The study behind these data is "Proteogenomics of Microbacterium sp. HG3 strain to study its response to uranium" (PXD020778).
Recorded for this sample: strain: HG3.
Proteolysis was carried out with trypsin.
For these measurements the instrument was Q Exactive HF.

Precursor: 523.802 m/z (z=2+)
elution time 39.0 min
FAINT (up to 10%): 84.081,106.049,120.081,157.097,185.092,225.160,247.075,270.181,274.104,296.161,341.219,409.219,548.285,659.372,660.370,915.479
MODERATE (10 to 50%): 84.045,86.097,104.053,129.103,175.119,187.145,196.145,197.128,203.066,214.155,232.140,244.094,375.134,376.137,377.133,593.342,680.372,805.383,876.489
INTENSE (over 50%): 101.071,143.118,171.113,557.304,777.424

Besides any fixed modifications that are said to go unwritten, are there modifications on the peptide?
No modifications to list.

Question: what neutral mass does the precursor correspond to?
The neutral mass is 1045.589 Da, from (m/z − 1.00728) × 2.

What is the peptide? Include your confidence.
AVVPSAIYAR (prob. 0.99)

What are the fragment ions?
171.113: b2
777.424: y7
143.118: a2
680.372: y6
86.097: Imm-L/I
175.119: y1
197.128: internal VP
876.489: y8
593.342: y5
409.219: y3
270.181: b3
185.092: internal PS
157.097: internal PS-CO

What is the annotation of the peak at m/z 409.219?
The peak at m/z 409.219 is the ion y3, which here means the last 3 residues (YAR), charge 1+.

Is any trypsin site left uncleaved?
Count: 0.

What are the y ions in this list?
y1, y3, y5, y6, y7 and y8.